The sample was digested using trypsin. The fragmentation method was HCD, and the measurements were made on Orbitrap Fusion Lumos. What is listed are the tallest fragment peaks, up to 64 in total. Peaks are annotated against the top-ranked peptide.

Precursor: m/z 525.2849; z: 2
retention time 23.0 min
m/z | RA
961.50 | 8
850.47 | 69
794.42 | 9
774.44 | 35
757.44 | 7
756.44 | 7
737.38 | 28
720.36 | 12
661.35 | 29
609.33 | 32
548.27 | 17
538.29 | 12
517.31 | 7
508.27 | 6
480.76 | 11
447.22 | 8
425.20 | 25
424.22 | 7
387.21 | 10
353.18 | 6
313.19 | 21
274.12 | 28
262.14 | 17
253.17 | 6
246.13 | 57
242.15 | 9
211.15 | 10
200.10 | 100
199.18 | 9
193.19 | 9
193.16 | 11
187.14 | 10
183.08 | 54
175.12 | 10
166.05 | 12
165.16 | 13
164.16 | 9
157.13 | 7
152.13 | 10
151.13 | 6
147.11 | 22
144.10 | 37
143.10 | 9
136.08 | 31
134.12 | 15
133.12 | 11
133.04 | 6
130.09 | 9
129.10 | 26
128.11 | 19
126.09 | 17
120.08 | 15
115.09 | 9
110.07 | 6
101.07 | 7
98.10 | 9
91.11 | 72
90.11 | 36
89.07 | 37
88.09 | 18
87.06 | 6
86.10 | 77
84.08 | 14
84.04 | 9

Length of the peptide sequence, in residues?
9 residues in total.

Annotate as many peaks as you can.
147.11 = y1 +K; 262.14 = y2 +D; 425.20 = y3 +Y; 538.29 = y4 +L; 609.33 = y5 +A; 737.38 = y6 +Q; 850.47 = y7 +L; 200.10 = b2 +AQ; 313.19 = b3 +L; 129.10 = y1-H2O; 130.09 = y1-NH3; 720.36 = y6-NH3; 961.50 = y8-NH3; 480.76 = y8-H2O 2+; 183.08 = b2-NH3; 424.22 = b4-NH3; 242.15 = int. QL; 84.04 = immonium Q-NH3; 84.08 = immonium K-NH3; 86.10 = immonium L/I; 101.07 = immonium Q; 136.08 = immonium Y

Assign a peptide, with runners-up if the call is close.
AQLQALYDK
Probability: 0.99

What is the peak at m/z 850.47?
m/z 850.47 is due to y7, that is, the last 7 residues (LQALYDK), charge 1+.

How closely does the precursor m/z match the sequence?
Calculation gives m/z 525.2849, hence an error of -0.1 ppm.

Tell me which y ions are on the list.
y1, y2, y3, y4, y5, y6 and y7.